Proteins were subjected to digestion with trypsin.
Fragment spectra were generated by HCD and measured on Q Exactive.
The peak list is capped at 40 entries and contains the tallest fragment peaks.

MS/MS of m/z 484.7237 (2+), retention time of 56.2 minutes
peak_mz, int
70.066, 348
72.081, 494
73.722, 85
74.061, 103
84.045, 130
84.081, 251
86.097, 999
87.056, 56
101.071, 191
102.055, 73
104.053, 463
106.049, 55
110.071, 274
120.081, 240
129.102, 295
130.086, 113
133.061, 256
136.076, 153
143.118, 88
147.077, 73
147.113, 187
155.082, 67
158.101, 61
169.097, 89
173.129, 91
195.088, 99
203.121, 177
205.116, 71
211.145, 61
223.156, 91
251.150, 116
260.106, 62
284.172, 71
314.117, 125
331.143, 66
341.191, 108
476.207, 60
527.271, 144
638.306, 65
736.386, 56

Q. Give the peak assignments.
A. 147.11 y1, 284.17 y2, 341.19 y3, 527.27 y4, 314.12 b3, 129.10 y1-H2O, 130.09 y1-NH3, 638.31 y5-NH3, 84.05 a1, 155.08 a2, 476.21 prec-NH3^2, 331.14 int(AMQ), 84.08 imm. K-NH3, 101.07 imm. Q, 104.05 imm. M, 110.07 imm. H

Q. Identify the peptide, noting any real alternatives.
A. {"(pyro)-QAMQWGHK": "99%"}